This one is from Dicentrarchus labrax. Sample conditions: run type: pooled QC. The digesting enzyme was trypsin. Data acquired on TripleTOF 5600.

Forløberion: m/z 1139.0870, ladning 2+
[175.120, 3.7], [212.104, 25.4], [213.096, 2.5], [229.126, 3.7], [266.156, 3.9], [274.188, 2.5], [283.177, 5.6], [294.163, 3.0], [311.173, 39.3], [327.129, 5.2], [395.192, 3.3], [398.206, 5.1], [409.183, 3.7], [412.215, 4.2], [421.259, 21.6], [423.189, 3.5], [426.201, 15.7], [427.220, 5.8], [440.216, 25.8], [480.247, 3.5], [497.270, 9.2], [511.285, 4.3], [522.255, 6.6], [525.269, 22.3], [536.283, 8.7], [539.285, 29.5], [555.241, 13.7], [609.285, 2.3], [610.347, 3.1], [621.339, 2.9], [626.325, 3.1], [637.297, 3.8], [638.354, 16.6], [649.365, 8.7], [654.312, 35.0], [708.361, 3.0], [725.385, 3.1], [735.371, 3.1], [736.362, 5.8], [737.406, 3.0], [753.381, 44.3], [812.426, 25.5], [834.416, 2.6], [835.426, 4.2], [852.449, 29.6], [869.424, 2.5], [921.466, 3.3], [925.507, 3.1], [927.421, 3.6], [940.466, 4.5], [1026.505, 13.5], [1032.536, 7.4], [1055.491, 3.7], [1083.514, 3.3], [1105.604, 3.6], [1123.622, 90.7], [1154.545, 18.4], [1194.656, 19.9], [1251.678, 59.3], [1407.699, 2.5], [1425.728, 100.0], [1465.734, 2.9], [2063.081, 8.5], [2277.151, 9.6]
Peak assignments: y1 (175.120); int(PN) (212.104); y2 (274.188); int(PNV) (311.173); int(DPN) (327.129); a4 (398.206); y3 (421.259); b4 (426.201); int(PNVE) (440.216); a5 (497.270); b5 (525.269); y4 (536.283); int(PNVEV) (539.285); int(PNVEVV) (638.354); y5 (649.365); b6 (654.312); a7 (725.385); b7-H2O (735.371); b7-NH3 (736.362); b7 (753.381); y6 (812.426); b8-NH3 (835.426); b8 (852.449); y7 (925.507); b9 (1026.505); b10 (1083.514); y9-H2O (1105.604); y9 (1123.622); b11 (1154.545); y10 (1194.656); y11 (1251.678); y12-H2O (1407.699); y12 (1425.728); b14 (1465.734); y18 (2063.081)
Plausible peptides:
- VDPNVEVVC[Propionamide]GAPTIYLDFVR - confident
PTMs: propionamide on C9
Chemical formula: C103H161N25O31S
Monoisotopic mass: 2276.1511 Da
Precursor mass error: +3.7 ppm
Cleavages seen: 16 of 19
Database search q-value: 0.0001
Organism: Dicentrarchus labrax
Order not fixed by the main ion series: V1-D2, P3-N4, P12-T13